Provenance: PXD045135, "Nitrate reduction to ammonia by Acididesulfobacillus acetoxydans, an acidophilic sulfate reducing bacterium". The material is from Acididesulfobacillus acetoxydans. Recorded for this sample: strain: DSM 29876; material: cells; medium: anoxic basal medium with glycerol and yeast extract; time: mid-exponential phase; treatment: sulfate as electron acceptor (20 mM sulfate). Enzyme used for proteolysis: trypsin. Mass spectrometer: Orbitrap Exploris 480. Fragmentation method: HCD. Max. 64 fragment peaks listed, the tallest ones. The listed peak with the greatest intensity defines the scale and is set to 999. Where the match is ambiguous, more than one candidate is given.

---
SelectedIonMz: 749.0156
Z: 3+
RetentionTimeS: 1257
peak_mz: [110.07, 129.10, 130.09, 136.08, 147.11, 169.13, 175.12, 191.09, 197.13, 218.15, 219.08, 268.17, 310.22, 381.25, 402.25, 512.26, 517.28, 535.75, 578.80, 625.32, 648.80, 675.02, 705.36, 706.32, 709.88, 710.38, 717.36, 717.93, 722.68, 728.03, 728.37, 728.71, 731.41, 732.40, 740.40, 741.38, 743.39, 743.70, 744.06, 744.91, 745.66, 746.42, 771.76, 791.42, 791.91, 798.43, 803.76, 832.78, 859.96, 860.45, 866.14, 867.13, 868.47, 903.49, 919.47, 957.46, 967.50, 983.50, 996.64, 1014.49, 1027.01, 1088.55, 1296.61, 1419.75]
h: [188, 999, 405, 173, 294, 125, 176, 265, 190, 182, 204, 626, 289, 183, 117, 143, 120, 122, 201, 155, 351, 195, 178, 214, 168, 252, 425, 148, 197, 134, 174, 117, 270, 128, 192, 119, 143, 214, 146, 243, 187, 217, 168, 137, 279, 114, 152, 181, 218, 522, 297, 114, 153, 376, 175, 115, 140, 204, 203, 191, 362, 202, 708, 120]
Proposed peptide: M(ox)ANDSEYGLGGAVW(diox)TKDINR
Conf.: very low
Other contenders: none
Precursor neutral mass: 2244.025 Da
Annotation: {"175.12": "y1", "402.25": "y3", "517.28": "y4", "746.42": "y6", "709.88": "y13^2", "791.42": "y14^2", "219.08": "b2", "191.09": "a2", "136.08": "imm(Y)", "710.38": "y13^2 isotope"}